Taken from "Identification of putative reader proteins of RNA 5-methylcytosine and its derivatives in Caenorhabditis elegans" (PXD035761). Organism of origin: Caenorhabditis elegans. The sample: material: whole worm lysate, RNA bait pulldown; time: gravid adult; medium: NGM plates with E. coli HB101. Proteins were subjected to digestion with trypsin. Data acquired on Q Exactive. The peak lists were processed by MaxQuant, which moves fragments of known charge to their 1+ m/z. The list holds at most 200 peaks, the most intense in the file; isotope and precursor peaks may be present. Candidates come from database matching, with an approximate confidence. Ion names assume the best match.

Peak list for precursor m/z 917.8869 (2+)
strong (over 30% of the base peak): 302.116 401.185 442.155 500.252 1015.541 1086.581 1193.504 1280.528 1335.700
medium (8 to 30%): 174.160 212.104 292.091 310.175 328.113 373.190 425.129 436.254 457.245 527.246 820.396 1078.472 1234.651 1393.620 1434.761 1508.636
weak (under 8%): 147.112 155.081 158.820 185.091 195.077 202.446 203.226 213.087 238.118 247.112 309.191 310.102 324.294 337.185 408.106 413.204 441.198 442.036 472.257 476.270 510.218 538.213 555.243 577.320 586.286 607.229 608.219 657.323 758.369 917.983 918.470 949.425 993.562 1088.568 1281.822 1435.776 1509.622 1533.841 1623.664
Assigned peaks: 147.112 y1 +K, 310.175 y2 +Y, 457.245 y3 +F, 586.286 y4 +E, 657.323 y5 +A, 820.396 y6 +Y, 949.425 y7 +E, 1078.472 y8 +E, 1193.504 y9 +N(deam), 1280.528 y10 +S, 1393.620 y11 +I, 1508.636 y12 +D, 1623.664 y13 +D, 212.104 b2 +NP, 442.155 b4 +DD, 555.243 b5 +I, 195.077 b2-NH3, 310.102 b3-NH3, 425.129 b4-NH3, 538.213 b5-NH3, 527.246 a5, 328.113 internal-PDD, 441.198 internal-PDDI
Possible identities:
#1 NPDDISN(deam)EEYAEFYK (confident, 99%)
PTMs: deamidation on N7
Protein's organism: Caenorhabditis elegans
Order not fixed by the main ion series: N1-P2